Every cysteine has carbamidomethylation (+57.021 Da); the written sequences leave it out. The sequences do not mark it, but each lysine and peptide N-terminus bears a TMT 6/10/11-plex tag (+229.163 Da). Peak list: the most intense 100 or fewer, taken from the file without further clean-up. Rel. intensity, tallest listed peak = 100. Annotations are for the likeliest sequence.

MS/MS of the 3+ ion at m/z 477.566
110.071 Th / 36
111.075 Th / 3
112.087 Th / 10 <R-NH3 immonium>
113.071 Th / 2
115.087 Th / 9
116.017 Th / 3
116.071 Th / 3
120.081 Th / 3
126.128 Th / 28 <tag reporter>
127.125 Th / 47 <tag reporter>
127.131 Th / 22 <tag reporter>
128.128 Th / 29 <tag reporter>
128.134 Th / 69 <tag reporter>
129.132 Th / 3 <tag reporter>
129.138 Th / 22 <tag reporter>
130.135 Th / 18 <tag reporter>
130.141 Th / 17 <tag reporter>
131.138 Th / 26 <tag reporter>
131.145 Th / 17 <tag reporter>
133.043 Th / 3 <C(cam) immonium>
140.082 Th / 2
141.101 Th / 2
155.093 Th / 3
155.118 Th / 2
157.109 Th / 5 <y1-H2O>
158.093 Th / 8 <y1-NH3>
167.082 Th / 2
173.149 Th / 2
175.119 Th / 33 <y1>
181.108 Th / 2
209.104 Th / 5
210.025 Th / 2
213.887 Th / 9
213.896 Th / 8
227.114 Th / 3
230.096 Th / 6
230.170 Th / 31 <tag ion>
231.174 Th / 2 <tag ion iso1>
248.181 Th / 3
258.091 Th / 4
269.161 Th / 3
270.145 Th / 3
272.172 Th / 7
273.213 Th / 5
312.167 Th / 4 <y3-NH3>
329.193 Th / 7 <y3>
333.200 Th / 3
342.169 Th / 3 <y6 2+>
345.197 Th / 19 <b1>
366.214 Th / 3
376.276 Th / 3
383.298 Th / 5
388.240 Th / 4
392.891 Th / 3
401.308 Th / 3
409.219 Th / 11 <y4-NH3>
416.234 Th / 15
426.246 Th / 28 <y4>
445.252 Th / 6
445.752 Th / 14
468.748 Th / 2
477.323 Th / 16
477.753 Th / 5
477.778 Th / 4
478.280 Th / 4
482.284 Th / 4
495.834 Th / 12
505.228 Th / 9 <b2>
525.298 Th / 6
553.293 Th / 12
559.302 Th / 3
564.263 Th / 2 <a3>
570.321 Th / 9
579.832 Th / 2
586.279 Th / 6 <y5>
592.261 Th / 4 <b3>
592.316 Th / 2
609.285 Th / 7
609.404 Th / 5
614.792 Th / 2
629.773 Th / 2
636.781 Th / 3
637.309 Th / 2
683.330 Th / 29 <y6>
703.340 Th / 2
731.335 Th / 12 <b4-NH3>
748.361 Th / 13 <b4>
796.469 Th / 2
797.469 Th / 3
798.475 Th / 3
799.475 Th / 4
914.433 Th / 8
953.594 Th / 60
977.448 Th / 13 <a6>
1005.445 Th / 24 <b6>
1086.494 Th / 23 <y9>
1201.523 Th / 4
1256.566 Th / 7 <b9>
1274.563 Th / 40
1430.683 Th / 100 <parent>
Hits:
1. DCSRPCPPGR, confident
Mods: only the fixed ones; Molecular formula: C54[13C]4H96N19[15N]O18S2; Theoretical neutral mass: 1429.6757 Da; Cleavages seen: 8 of 9; Source protein: Perforin-1 (PRF1, P14222); Measured neutral mass: 1429.676 Da; Order not fixed by the main ion series: P8-G9

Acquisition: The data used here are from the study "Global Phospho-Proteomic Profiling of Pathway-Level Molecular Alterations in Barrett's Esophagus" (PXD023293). The sample originates from Homo sapiens. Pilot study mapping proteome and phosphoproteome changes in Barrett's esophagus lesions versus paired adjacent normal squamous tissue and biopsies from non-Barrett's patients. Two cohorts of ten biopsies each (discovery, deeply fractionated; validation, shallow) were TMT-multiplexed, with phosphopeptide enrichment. The sample: material: esophageal biopsy; multiplexed: Barrett's esophagus, paired adjacent normal and non-Barrett's control biopsies. Proteins were subjected to digestion with trypsin. The mass spectrometer was Q Exactive HF-X. These are deconvoluted peaks, so an ion of higher charge, the precursor included, can appear at its 1+ m/z.